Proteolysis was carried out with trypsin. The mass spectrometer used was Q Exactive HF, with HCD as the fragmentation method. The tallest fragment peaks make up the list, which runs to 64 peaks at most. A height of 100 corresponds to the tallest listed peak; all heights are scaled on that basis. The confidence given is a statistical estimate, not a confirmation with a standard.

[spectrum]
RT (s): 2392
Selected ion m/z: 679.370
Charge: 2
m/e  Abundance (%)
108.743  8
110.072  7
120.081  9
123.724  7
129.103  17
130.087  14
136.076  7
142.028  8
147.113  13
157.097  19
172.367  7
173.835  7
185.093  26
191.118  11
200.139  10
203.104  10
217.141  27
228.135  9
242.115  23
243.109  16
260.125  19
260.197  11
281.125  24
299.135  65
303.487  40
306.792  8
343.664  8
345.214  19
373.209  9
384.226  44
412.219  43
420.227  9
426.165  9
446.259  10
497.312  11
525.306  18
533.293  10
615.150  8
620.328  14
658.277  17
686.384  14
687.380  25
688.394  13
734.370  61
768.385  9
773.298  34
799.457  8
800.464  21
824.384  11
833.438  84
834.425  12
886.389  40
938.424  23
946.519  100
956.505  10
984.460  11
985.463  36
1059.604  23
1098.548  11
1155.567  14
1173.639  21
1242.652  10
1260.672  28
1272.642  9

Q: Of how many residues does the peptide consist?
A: Peptide length = 13 residues.

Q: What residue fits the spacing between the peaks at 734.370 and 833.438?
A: Observed 99.068, residue mass 99.068, matched to valine (V).

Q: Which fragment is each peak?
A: y1 147.113; y2 260.197; y4 446.259; y5 533.293; y6 620.328; y7 734.370; y8 833.438; y9 946.519; y10 1059.604; y11 1173.639; y12 1260.672; b2 185.093; b3 299.135; b4 412.219; b5 525.306; b11 1098.548; y1-H2O 129.103; y1-NH3 130.087; b3-H2O 281.125; a2 157.097; a4 384.226; a5 497.312; int(NI-CO) 200.139; int(NI) 228.135

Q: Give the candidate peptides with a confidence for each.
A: PSNILVNSSGEIK [99%]

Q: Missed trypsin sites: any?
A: No missed cleavages.